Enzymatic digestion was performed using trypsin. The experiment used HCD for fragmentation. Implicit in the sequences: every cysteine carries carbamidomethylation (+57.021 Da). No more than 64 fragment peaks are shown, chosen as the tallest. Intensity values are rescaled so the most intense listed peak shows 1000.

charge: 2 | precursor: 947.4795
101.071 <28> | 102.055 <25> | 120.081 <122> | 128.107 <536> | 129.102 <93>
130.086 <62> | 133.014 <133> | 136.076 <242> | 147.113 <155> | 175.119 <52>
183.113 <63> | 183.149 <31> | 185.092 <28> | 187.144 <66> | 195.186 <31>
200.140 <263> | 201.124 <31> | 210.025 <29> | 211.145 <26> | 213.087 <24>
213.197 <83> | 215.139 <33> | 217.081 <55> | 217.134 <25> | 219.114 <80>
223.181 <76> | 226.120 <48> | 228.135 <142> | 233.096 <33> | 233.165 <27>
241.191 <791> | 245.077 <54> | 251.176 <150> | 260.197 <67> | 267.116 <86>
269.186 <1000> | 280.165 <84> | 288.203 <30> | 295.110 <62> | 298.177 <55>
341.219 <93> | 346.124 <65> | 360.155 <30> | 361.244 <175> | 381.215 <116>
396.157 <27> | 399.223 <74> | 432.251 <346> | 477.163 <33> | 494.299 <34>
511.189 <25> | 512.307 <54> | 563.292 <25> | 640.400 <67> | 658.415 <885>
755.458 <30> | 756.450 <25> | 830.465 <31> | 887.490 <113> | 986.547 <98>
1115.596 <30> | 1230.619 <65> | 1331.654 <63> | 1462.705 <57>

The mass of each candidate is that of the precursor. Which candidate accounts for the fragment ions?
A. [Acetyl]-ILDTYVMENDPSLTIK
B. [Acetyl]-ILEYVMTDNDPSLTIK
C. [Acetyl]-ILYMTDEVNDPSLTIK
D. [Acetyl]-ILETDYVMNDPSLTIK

Option: C; peptide: [Acetyl]-ILYMTDEVNDPSLTIK. b and y ions matched to peaks: 6 for A, 6 for B, 13 for C and 6 for D.

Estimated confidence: very high
Fragment annotation: 102.055 Imm-E | 128.107 a1 | 129.102 y1-H2O | 130.086 y1-NH3 | 136.076 Imm-Y | 147.113 y1 | 183.113 SL-H2O internal | 185.092 PS internal | 187.144 LT-CO internal | 201.124 SL internal | 213.087 DP internal | 215.139 LT internal | 217.081 TD internal | 233.096 MT internal | 241.191 a2 | 245.077 DE internal | 251.176 b2-H2O | 260.197 y2 | 267.116 YM-CO internal | 269.186 b2 | 280.165 PSL-H2O internal | 295.110 YM internal | 298.177 PSL internal | 346.124 TDE internal | 361.244 y3 | 396.157 YMT internal | 399.223 PSLT internal | 432.251 b3 | 477.163 MTDE internal | 511.189 YMTD internal | 512.307 PSLTI internal | 563.292 b4 | 640.400 y6-H2O | 658.415 y6 | 887.490 y8 | 986.547 y9 | 1115.596 y10 | 1230.619 y11 | 1331.654 y12 | 1462.705 y13